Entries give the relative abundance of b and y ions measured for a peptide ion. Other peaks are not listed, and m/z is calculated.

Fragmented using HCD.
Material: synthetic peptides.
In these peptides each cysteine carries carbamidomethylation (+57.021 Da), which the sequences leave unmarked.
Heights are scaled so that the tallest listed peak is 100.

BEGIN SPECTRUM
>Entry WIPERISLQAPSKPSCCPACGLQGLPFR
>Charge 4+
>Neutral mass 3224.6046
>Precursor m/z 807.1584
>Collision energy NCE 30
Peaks
    [175.119,45] <y1>
    [210.124,17] <y3^2+>
    [300.171,59] <b2>
    [322.187,7] <y2>
    [419.240,100] <y3>
    [532.324,15] <y4>
    [589.346,97] <y5>
    [608.319,18] <y11^2+>
    [682.367,10] <b5>
    [703.352,7] <b18^3+>
    [717.404,79] <y6>
    [795.451,6] <b6>
    [830.488,17] <y7>
    [860.392,26] <y15^2+>
    [882.483,8] <b7>
    [887.510,63] <y8>
    [924.439,8] <y16^2+>
    [976.154,46] <y26^3+>
    [995.567,13] <b8>
    [1016.482,27] <y18^2+>
    [1047.540,49] <y9>
    [1118.578,17] <y10>
    [1123.626,7] <b9>
    [1170.058,9] <b20^2+>
    [1194.663,18] <b10>
    [1198.569,9] <b21^2+>
    [1215.630,55] <y11>
    [1375.661,10] <y12>
    [1719.776,20] <y15>
END SPECTRUM

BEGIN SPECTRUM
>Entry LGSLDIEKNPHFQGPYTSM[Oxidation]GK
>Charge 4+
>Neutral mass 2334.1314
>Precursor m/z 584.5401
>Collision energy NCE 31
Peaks
    [147.113,6] <y1>
    [171.113,17] <b2>
    [204.134,8] <y2>
    [258.145,7] <b3>
    [351.170,5] <y3>
    [400.186,3] <y7^2+>
    [438.202,12] <y4>
    [486.256,9] <b5>
    [512.932,2] <b14^3+>
    [539.249,22] <y5>
    [566.261,2] <y10^2+>
    [617.302,5] <y16^3+>
    [634.790,10] <y11^2+>
    [655.644,11] <y17^3+>
    [662.330,3] <b18^3+>
    [676.354,2] <b12^2+>
    [683.316,13] <y12^2+>
    [693.339,11] <y18^3+>
    [702.313,10] <y6>
    [722.349,22] <y19^3+>
    [741.356,100] <y20^3+>
    [768.894,21] <b14^2+>
    [799.365,10] <y7>
    [804.385,15] <y14^2+>
    [856.387,23] <y8>
    [868.907,20] <y15^2+>
    [898.952,3] <b16^2+>
    [925.449,11] <y16^2+>
    [970.520,2] <b9>
    [982.962,19] <y17^2+>
    [984.445,7] <y9>
    [1039.504,2] <y18^2+>
    [1131.514,9] <y10>
    [1365.626,6] <y12>
END SPECTRUM

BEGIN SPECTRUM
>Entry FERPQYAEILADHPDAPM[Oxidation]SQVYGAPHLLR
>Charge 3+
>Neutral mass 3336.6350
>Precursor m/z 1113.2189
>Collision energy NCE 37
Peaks
    [175.119,39] <y1>
    [288.203,10] <y2>
    [401.287,8] <y3>
    [433.219,35] <b3>
    [446.719,6] <b7^2+>
    [511.241,14] <b8^2+>
    [567.783,10] <b9^2+>
    [635.399,43] <y5>
    [658.331,7] <b5>
    [706.436,9] <y6>
    [742.888,7] <y13^2+>
    [763.457,36] <y7>
    [785.886,19] <b13^2+>
    [821.394,13] <b6>
    [891.926,34] <b15^2+>
    [892.431,82] <b7>
    [926.521,54] <y8>
    [1021.474,45] <b8>
    [1025.589,33] <y9>
    [1134.558,24] <b9>
    [1153.648,20] <y10>
    [1240.680,21] <y11>
    [1247.642,15] <b10>
    [1318.679,9] <b11>
    [1433.706,100] <b12>
    [1570.765,19] <b13>
END SPECTRUM

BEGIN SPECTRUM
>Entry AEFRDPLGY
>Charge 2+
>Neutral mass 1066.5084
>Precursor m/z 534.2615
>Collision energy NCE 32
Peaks
    [182.081,99] <y1>
    [201.087,20] <b2>
    [239.103,100] <y2>
    [310.145,10] <b5^2+>
    [348.155,1] <b3>
    [352.187,2] <y3>
    [358.672,7] <b6^2+>
    [415.214,1] <b7^2+>
    [443.725,2] <b8^2+>
    [449.239,4] <y4>
    [504.257,10] <b4>
    [564.266,1] <y5>
    [619.283,43] <b5>
    [716.336,30] <b6>
    [720.367,9] <y6>
    [829.420,91] <b7>
    [867.436,52] <y7>
    [886.442,52] <b8>
    [996.479,4] <y8>
END SPECTRUM

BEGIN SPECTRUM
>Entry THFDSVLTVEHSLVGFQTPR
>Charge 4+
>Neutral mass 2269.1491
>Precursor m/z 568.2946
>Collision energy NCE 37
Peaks
    [175.119,30] <y1>
    [239.114,100] <b2>
    [272.172,37] <y2>
    [324.677,2] <y5^2+>
    [373.219,48] <y3>
    [386.182,31] <b3>
    [457.246,2] <y12^3+>
    [501.209,19] <b4>
    [501.278,72] <y4>
    [571.309,9] <y10^2+>
    [588.241,29] <b5>
    [633.809,18] <b11^2+>
    [648.346,17] <y5>
    [677.325,38] <b12^2+>
    [687.310,30] <b6>
    [705.368,76] <y6>
    [733.867,3] <b13^2+>
    [735.889,11] <y13^2+>
    [783.402,3] <b14^2+>
    [800.394,11] <b7>
    [804.436,25] <y7>
    [917.520,19] <y8>
    [1004.552,39] <y9>
    [1129.552,15] <b10>
    [1141.611,4] <y10>
    [1270.654,7] <y11>
END SPECTRUM

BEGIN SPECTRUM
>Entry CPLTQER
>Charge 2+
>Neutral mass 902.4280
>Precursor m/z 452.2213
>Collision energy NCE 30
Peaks
    [175.119,28] <y1>
    [258.091,6] <b2>
    [304.162,7] <y2>
    [371.175,32] <b3>
    [372.206,65] <y6^2+>
    [432.220,23] <y3>
    [533.268,100] <y4>
    [646.352,84] <y5>
    [743.405,38] <y6>
END SPECTRUM

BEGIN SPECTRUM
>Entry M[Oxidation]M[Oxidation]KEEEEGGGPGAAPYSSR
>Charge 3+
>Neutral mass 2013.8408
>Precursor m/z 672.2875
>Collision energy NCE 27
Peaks
    [175.119,3] <y1>
    [295.078,4] <b2>
    [305.153,16] <y5^2+>
    [340.672,3] <y6^2+>
    [349.183,5] <y3>
    [453.227,64] <y9^2+>
    [470.175,2] <b7^2+>
    [481.738,7] <y10^2+>
    [512.246,6] <y4>
    [527.197,3] <b9^2+>
    [538.760,2] <y12^2+>
    [552.216,2] <b4>
    [555.708,7] <b10^2+>
    [604.234,4] <b11^2+>
    [609.299,100] <y5>
    [632.745,16] <b12^2+>
    [668.263,11] <b13^2+>
    [680.336,54] <y6>
    [703.782,5] <b14^2+>
    [751.373,21] <y7>
    [808.395,26] <y8>
    [810.301,3] <b6>
    [860.892,2] <y17^2+>
    [905.448,31] <y9>
    [939.343,6] <b7>
    [962.469,4] <y10>
    [996.365,3] <b8>
    [1019.490,2] <y11>
    [1053.386,6] <b9>
    [1076.512,5] <y12>
    [1110.408,19] <b10>
END SPECTRUM

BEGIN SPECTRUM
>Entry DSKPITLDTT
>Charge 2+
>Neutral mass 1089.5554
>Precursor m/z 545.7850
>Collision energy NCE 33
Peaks
    [120.066,100] <y1>
    [203.066,13] <b2>
    [221.113,88] <y2>
    [321.676,4] <b6^2+>
    [331.161,17] <b3>
    [336.140,6] <y3>
    [378.219,3] <b7^2+>
    [428.214,6] <b4>
    [435.732,9] <b8^2+>
    [449.224,2] <y4>
    [486.256,14] <b9^2+>
    [541.298,45] <b5>
    [550.272,2] <y5>
    [642.346,45] <b6>
    [755.430,33] <b7>
    [760.409,5] <y7>
    [870.457,80] <b8>
    [888.504,5] <y8>
    [971.504,7] <b9>
END SPECTRUM

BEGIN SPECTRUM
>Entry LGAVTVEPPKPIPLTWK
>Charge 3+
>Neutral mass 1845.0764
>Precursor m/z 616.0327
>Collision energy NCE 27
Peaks
    [147.113,6] <y1>
    [171.113,29] <b2>
    [242.150,36] <b3>
    [333.192,5] <y2>
    [341.218,8] <b4>
    [434.240,3] <y3>
    [442.266,3] <b5>
    [588.861,49] <y10^2+>
    [644.377,16] <y5>
    [653.382,10] <y11^2+>
    [702.916,16] <y12^2+>
    [753.440,100] <y13^2+>
    [802.974,31] <y14^2+>
    [838.493,24] <y15^2+>
    [854.513,7] <y7>
    [867.003,55] <y16^2+>
    [1176.714,8] <y10>
END SPECTRUM

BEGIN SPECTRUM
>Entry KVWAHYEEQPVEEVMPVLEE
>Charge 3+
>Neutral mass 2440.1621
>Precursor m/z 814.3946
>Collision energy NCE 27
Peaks
    [148.060,34] <y1>
    [277.103,23] <y2>
    [390.187,20] <y3>
    [586.308,41] <y5>
    [622.346,9] <b5>
    [634.807,7] <b10^2+>
    [684.341,25] <b11^2+>
    [717.349,7] <y6>
    [748.862,21] <b12^2+>
    [813.383,100] <b13^2+>
    [862.918,88] <b14^2+>
    [914.452,13] <b7>
    [928.438,82] <b15^2+>
    [976.964,14] <b16^2+>
    [1026.498,30] <b17^2+>
    [1171.553,21] <b9>
END SPECTRUM